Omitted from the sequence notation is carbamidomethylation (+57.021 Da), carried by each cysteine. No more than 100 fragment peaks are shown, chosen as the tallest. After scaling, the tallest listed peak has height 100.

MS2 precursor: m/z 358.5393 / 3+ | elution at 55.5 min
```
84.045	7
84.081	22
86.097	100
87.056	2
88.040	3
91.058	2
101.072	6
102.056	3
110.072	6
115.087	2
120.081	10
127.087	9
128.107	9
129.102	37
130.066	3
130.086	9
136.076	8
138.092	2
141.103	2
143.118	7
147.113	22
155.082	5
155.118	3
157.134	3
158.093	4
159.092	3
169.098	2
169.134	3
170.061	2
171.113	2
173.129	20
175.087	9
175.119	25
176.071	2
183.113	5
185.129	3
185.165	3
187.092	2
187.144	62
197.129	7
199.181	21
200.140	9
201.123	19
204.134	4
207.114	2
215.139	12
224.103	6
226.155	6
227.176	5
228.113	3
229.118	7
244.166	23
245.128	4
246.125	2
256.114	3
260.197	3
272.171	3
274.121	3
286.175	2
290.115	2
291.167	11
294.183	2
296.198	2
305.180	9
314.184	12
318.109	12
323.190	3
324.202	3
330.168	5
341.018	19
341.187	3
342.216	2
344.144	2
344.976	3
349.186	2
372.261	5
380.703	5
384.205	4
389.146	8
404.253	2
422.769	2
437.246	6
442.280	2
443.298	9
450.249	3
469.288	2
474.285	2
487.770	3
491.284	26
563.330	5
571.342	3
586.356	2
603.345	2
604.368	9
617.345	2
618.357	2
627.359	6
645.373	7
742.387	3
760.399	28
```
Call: VTLDW[Oxidation]AKPK
ID confidence: 90%
Mods: oxidation on W5 | Formula: C50H80N12O14 | Calculated monoisotopic mass: 1072.5917 Da | Mass error: +4.1 ppm | Cleavages seen: 8 of 8 | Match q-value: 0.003 | From protein: Nucleolin (NCL, P19338) | Residues: 640-648 | Measured neutral mass: 1072.596 Da
Identified fragments: 147.113 [y1], 244.166 [y2], 372.261 [y3], 443.298 [y4], 645.373 [y5], 323.190 [y5++], 760.399 [y6], 380.703 [y6++], 437.246 [y7++], 487.770 [y8++], 201.123 [b2], 129.102 [y1-H2O], 130.086 [y1-NH3], 226.155 [y2-H2O], 742.387 [y6-H2O], 183.113 [b2-H2O], 296.198 [b3-H2O], 173.129 [a2], 330.168 [int(TLD)], 389.146 [int(DW[Oxidation]A)], 84.081 [K-NH3 immonium], 86.097 [L/I immonium], 88.040 [D immonium], 159.092 [W immonium]

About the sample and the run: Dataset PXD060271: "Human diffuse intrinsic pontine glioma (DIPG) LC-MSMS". The sample is from Homo sapiens. Digest: trypsin. The instrument was Q Exactive HF, and the fragmentation method was HCD.